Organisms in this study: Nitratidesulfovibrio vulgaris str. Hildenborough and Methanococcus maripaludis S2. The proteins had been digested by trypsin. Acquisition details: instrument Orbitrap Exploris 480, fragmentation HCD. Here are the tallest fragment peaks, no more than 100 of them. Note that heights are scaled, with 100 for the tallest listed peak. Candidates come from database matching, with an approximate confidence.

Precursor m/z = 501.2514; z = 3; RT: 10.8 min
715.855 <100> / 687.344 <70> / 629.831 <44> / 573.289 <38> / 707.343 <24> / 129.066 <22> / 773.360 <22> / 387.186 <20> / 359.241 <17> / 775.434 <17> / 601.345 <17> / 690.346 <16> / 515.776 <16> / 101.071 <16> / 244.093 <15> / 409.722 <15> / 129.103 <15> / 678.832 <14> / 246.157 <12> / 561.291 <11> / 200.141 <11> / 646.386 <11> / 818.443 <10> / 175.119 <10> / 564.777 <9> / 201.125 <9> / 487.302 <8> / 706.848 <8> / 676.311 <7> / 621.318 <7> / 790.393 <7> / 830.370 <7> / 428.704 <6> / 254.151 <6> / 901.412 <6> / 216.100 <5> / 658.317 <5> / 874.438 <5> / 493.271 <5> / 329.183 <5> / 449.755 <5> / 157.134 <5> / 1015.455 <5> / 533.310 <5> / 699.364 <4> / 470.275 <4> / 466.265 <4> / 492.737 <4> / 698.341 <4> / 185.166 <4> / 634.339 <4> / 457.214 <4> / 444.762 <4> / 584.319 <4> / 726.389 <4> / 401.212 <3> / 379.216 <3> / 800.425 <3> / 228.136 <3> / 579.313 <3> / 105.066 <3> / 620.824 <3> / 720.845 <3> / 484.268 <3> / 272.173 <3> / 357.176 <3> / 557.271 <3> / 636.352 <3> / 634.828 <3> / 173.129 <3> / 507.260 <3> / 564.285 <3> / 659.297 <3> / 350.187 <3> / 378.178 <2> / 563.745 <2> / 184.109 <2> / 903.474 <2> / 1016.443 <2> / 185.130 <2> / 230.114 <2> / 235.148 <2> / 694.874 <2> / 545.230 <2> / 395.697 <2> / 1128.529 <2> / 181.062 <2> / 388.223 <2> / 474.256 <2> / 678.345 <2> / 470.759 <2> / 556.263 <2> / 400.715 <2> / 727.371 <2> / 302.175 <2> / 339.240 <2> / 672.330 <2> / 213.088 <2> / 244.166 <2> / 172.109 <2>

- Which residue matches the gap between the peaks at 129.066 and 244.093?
  The distance between the peaks is 115.027, which fits the residue mass of aspartate (D), 115.027.

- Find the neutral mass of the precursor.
  It is 1500.732 Da, since (m/z − 1.00728) × 3 gives that value.

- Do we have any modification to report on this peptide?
  Negative.

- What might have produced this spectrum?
  AGDIDRGTDNQLAR, 0.99

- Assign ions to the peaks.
  175.119  y1
246.157  y2
359.241  y3
487.302  y4
601.345  y5
874.438  y8
515.776  y9++
573.289  y10++
629.831  y11++
687.344  y12++
715.855  y13++
129.066  b2
244.093  b3
357.176  b4
901.412  b9
1015.455  b10
470.275  y4-NH3
584.319  y5-NH3
507.260  y9-NH3++
564.285  y10-H2O++
564.777  y10-NH3++
620.824  y11-H2O++
621.318  y11-NH3++
678.345  y12-H2O++
678.832  y12-NH3++
706.848  y13-H2O++
707.343  y13-NH3++
563.745  b11-NH3++
101.071  a2
216.100  a3
329.183  a4
157.134  int(LA-CO)
185.130  int(LA)

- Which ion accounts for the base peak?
  m/z 715.855 corresponds to y13++, i.e. the last 13 residues (GDIDRGTDNQLAR), charge 2+.